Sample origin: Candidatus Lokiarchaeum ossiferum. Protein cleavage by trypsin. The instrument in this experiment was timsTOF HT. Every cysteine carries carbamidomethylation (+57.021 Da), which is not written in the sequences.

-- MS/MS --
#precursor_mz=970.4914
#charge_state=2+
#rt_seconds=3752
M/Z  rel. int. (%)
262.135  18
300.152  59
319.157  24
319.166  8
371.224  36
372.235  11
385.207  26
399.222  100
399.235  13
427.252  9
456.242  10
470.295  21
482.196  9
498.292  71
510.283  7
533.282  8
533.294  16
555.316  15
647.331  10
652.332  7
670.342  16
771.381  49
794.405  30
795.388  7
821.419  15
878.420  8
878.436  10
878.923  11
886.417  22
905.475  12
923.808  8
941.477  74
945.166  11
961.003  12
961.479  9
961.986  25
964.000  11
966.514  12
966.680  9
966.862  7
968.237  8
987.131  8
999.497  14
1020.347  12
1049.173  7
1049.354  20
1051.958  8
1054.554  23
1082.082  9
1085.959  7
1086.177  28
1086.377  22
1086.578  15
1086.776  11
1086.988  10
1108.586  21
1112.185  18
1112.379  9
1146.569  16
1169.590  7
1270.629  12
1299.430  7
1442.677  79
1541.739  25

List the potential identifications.
AIDVVGDTDIFFNTIGDK, probability 0.99

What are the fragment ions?
262.14 = y2; 300.15 = b3; 319.16 = y3; 399.22 = b4; 427.25 = int IDVV; 470.30 = a5; 498.29 = b5; 533.29 = y5; 555.32 = b6; 647.33 = y6; 652.33 = b7-18; 670.34 = b7; 771.38 = b8; 794.41 = y7; 878.42 = y16(2+); 878.92 = y16(2+) 13C; 886.42 = b9; 941.48 = y8; 961.48 = p-18(2+); 961.99 = p-17(2+); 999.50 = b10; 1054.55 = y9; 1146.57 = b11; 1169.59 = y10; 1270.63 = y11; 1442.68 = y13; 1541.74 = y14

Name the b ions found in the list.
b3, b4, b5, b6, b7, b8, b9, b10 and b11.

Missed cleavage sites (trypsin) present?
It has none.

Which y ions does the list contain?
y2, y3, y5, y6, y7, y8, y9, y10, y11, y13, y14 and y16.

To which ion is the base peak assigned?
That peak, m/z 399.222, is b4: the first 4 residues (AIDV), charge 1+.